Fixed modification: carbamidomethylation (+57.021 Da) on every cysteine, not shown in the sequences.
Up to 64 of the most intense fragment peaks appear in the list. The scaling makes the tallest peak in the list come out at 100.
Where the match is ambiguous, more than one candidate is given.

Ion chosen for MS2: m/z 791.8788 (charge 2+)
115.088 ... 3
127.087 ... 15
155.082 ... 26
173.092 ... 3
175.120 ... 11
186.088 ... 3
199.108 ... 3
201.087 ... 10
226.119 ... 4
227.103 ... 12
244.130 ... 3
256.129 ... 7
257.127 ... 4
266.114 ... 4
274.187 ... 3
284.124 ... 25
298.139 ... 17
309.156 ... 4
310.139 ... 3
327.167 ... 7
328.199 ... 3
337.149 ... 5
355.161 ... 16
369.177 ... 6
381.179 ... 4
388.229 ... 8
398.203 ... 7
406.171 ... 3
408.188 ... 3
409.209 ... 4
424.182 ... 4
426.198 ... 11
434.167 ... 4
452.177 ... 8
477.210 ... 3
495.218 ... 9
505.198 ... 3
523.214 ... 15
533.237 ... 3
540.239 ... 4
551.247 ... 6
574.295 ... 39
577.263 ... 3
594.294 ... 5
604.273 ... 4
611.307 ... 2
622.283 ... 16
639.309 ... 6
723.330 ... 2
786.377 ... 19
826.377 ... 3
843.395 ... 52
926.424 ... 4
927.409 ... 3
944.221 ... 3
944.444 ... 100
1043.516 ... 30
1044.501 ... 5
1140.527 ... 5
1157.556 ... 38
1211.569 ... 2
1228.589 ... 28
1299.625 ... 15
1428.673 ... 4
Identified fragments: y1 +R at 175.120; y2 +V at 274.187; y3 +N at 388.229; y5 +GE at 574.295; y7 +PD at 786.377; y8 +G at 843.395; y9 +T at 944.444; y10 +V at 1043.516; y11 +N at 1157.556; y12 +A at 1228.589; y13 +A at 1299.625; y14 +E at 1428.673; b2 +GP at 155.082; b3 +E at 284.124; b4 +A at 355.161; b5 +A at 426.198; b6 +N at 540.239; b7 +V at 639.309; y8-NH3 at 826.377; y9-H2O at 926.424; y9-NH3 at 927.409; y11-NH3 at 1140.527; y12-NH3 at 1211.569; b3-H2O at 266.114; b4-H2O at 337.149; b5-H2O at 408.188; b6-NH3 at 523.214; b7-NH3 at 622.283; b8-NH3 at 723.330; a2 at 127.087; a3 at 256.129; a4 at 327.167; a5 at 398.203; int EA-CO at 173.092; int AN at 186.088; int PE-CO at 199.108; int EA at 201.087; int PE at 227.103; int AAN at 257.127; int PEA at 298.139; int PEAA at 369.177
Candidate peptides: {"GPEAANVTGPDGENVR": "99%"}
Chemical formula: C64H103N21O26
Calculated mass: 1581.7383 Da
Share of listed intensity explained: 87%
Cleavages seen: 12 of 15
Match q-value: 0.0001
Protein: CSD domain-containing protein (cey-4, G5EDV3)
Position in protein: 153-168
Precursor neutral mass: 1581.743 Da
Order not fixed by the main ion series: G1-P2, P10-D11, G12-E13

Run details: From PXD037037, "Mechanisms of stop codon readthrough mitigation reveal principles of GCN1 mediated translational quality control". The study's record names Caenorhabditis elegans and Homo sapiens. The peptides result from digestion with trypsin. MS2 spectra: HCD, acquired on Q Exactive HF.